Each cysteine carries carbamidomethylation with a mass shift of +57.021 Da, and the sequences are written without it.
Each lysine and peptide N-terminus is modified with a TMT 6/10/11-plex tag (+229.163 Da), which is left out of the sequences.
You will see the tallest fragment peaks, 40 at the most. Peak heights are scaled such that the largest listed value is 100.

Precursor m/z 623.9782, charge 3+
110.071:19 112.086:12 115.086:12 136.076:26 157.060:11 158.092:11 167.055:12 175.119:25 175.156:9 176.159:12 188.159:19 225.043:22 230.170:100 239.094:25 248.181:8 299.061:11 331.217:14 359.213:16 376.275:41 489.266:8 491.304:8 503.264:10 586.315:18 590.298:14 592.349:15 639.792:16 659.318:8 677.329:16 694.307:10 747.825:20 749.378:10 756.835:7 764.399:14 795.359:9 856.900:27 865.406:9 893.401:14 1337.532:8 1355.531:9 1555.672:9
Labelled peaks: 376.275 = y1, 491.304 = y2, 592.349 = y3, 764.399 = y5, 489.266 = y7++, 359.213 = b1, 503.264 = b3, 590.298 = b4, 677.329 = b5, 893.401 = b7, 639.792 = b11++, 747.825 = b13++, 659.318 = b5-H2O, 331.217 = a1, 865.406 = a7, 112.086 = R-NH3 immonium, 230.170 = tag ion
Proposed peptides:
1) EGSSSSEGRGDTDK (99%)
Modified residues: only the fixed ones | Precursor error: +0.5 ppm | Explained intensity: 51% | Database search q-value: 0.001 | From protein: Splicing factor, arginine/serine-rich 19 (SCAF1, Q9H7N4)

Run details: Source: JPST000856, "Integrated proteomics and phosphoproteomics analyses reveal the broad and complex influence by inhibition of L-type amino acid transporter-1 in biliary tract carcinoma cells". Taxonomy: Homo sapiens. Sample conditions: strain: KKU-213; material: biliary tract cancer cells; extract: whole proteome. Digestion enzyme: trypsin. Which instrument? Q Exactive.